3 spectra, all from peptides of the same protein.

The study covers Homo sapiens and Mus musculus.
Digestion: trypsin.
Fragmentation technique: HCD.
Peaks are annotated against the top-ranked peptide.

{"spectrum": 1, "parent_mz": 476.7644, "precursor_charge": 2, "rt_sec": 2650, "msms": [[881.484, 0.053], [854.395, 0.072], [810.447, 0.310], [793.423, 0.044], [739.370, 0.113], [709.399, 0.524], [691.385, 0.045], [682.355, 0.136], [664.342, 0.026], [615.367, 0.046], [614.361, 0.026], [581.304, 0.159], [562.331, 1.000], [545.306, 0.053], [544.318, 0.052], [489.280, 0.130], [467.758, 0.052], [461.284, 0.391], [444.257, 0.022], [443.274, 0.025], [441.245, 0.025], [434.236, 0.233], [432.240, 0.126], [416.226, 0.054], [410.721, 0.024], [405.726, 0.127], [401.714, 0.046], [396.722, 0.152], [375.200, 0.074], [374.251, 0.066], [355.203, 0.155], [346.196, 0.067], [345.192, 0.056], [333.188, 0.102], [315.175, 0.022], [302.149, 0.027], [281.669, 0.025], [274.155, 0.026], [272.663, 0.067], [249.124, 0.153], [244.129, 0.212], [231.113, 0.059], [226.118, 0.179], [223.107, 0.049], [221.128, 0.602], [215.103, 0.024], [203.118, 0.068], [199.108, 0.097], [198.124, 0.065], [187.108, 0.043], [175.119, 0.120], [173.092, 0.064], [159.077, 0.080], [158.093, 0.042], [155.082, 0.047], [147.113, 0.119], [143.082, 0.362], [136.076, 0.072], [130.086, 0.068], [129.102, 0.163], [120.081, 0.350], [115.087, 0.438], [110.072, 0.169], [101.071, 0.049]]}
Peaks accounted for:
147.113  y1
374.251  y3
461.284  y4
562.331  y5
281.669  y5^2
709.399  y6
355.203  y6^2
810.447  y7
405.726  y7^2
881.484  y8
441.245  y8^2
143.082  b2
244.129  b3
129.102  y1-18
130.086  y1-17
443.274  y4-18
444.257  y4-17
544.318  y5-18
545.306  y5-17
272.663  y5-18^2
691.385  y6-18
346.196  y6-18^2
793.423  y7-17
396.722  y7-18^2
432.240  y8-18^2
226.118  b3-18
115.087  a2
467.758  precursor-18^2
155.082  int AT-18
159.077  int SA
173.092  int AT
221.128  int TF-28
231.113  int TF-18
249.124  int TF
315.175  int SAR
416.226  int TSAR
120.081  immonium F
Matches: {"AATFTSARK": "99%"}

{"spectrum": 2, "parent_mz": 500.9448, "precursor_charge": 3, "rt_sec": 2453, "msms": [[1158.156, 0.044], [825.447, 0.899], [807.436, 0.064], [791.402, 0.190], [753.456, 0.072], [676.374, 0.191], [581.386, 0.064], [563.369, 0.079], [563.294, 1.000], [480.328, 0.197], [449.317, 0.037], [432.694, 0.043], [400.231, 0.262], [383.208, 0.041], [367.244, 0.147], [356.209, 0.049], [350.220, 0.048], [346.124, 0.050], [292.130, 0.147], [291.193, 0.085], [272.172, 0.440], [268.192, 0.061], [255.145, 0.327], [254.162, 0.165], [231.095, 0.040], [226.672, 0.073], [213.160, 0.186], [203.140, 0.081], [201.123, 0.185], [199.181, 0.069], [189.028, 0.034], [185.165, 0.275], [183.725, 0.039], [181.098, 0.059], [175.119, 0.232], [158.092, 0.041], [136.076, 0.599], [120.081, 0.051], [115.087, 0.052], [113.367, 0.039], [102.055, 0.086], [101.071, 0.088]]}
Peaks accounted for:
175.119  y1
272.172  y2
400.231  y3
563.294  y4
676.374  y5
791.402  y6
254.162  b2
367.244  b3
480.328  b4
291.193  b5^2
825.447  b7
158.092  y1-17
255.145  y2-17
383.208  y3-17
350.220  b3-17
563.369  b5-18
807.436  b7-18
231.095  int TE
292.130  int YQ
346.124  int TED
101.071  immonium Q
102.055  immonium E
136.076  immonium Y
Matches: {"PRLLTEDIYQPR": "99%"}

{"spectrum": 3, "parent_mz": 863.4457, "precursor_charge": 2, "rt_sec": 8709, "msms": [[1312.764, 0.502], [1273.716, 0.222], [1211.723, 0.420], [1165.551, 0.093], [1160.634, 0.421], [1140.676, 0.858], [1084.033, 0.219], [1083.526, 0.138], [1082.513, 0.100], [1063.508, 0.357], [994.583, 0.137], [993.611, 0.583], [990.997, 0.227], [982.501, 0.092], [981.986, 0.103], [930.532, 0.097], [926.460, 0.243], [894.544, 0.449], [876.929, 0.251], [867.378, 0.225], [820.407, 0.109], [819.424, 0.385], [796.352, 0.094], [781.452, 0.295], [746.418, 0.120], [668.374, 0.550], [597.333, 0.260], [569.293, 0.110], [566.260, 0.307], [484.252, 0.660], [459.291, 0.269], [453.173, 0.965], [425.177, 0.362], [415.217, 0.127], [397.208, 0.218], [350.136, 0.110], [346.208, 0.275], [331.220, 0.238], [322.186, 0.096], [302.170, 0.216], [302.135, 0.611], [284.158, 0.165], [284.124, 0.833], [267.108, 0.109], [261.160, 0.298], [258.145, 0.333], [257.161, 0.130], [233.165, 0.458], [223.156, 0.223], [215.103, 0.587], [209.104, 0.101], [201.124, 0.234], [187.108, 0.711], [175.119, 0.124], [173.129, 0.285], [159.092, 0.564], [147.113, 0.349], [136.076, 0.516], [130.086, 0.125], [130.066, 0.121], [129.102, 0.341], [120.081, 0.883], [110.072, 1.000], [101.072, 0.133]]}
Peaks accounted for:
147.113  y1
346.208  y3
459.291  y4
746.418  y6
930.532  y8
1160.634  y10
1273.716  y11
453.173  b4
566.260  b5
796.352  b7
867.378  b8
129.102  y1-18
130.086  y1-17
257.161  y2-18
258.145  y2-17
1063.508  b10-18
425.177  a4
284.124  int TEA-18
302.135  int TEA
322.186  int AHI
415.217  int ITEA
101.072  immonium Q
110.072  immonium H
159.092  immonium W
Matches: {"DEAHITEALTWLAQK": "99%"}

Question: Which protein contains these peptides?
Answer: Alpha-2-macroglobulin (A2M, Q7SIH1, Bos taurus).